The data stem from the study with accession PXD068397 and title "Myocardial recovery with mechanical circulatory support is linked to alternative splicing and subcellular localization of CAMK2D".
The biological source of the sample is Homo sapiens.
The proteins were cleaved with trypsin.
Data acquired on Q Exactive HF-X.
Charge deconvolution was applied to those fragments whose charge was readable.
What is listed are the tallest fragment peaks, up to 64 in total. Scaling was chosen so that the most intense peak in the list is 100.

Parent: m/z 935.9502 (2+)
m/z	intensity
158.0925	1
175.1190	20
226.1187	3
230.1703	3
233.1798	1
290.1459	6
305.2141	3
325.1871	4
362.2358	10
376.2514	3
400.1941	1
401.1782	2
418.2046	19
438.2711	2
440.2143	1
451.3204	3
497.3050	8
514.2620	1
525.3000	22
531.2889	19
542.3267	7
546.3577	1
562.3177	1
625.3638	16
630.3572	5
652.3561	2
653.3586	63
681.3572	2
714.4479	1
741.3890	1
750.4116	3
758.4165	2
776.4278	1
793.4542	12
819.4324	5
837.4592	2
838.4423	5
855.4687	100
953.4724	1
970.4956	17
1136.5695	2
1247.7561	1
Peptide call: (+304.21)-GYQPC(+47.98)DPQVIQDR (prob. 90%)
Modified residues: a TMTpro tag on the N-terminus and trioxidation on C5; Molecular formula: C72[13C]7H124N20[15N]2O28S; Protein match: Spectrin beta chain, erythrocytic (SPTB, P11277); Protein's organism: Homo sapiens; Measured neutral mass: 1869.886 Da; Order not fixed by the main ion series: none
Peak annotations: 158.09 = y1-NH3; 175.12 = y1; 226.12 = QP internal; 290.15 = y2; 305.21 = cleaved tag; 325.19 = PQV internal; 362.24 = b1; 400.19 = y3-H2O; 401.18 = y3-NH3; 418.20 = y3; 438.27 = PQVI internal; 440.21 = DPQV internal; 497.31 = a2; 514.26 = y4-NH3; 525.30 = b2; 531.29 = y4; 625.36 = a3; 630.36 = y5; 653.36 = b3; 681.36 = PQVIQD internal; 741.39 = y6-NH3; 750.41 = b4; 758.42 = y6; 837.46 = y7-H2O; 838.44 = y7-NH3; 855.47 = y7; 953.47 = y8-NH3; 970.50 = y8